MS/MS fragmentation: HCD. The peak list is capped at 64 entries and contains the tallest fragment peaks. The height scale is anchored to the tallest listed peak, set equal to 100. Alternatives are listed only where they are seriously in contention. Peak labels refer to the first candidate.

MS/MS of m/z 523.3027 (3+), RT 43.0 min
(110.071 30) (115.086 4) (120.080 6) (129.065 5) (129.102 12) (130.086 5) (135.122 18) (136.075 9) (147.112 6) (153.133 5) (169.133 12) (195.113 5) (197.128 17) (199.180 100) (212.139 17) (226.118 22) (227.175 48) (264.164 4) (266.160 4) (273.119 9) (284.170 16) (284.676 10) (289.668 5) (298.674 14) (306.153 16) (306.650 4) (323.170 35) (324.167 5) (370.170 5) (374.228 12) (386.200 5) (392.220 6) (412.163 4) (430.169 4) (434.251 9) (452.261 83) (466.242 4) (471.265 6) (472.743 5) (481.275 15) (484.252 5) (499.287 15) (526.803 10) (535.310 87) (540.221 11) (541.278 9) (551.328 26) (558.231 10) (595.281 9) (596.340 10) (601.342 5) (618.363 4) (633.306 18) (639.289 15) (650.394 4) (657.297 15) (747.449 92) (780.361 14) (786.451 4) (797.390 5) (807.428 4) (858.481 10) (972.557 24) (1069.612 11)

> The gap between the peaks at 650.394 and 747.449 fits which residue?
The gap amounts to 97.055; the matching residue is proline (P) at residue mass 97.053.

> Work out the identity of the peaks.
{"199.180": "a_2+", "747.449": "y_7+", "535.310": "y_10++", "452.261": "y_4+", "227.175": "b_2+", "323.170": "internal PPQ", "110.071": "imm(H)", "551.328": "y_5+", "972.557": "y_9+", "226.118": "internal PQ", "197.128": "internal PV", "284.170": "y_2+", "306.153": "internal PAH", "481.275": "b_6-H2O+", "499.287": "b_6+", "374.228": "y_7++", "169.133": "internal PV-CO", "129.102": "y_1-H2O+", "1069.612": "y_10+", "858.481": "y_8-NH3+", "596.340": "b_7+", "434.251": "y_4-H2O+", "273.119": "internal AGGS", "147.112": "y_1+", "129.065": "internal AG", "195.113": "internal PP", "130.086": "y_1-NH3+", "601.342": "internal PVVPAH", "266.160": "y_2-H2O+", "618.363": "internal PPQPVV", "650.394": "y_6+"}

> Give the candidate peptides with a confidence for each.
LLAGGSPPQPVVPAHK (99%)

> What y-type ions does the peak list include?
y1, y2, y4, y5, y6, y7, y9 and y10.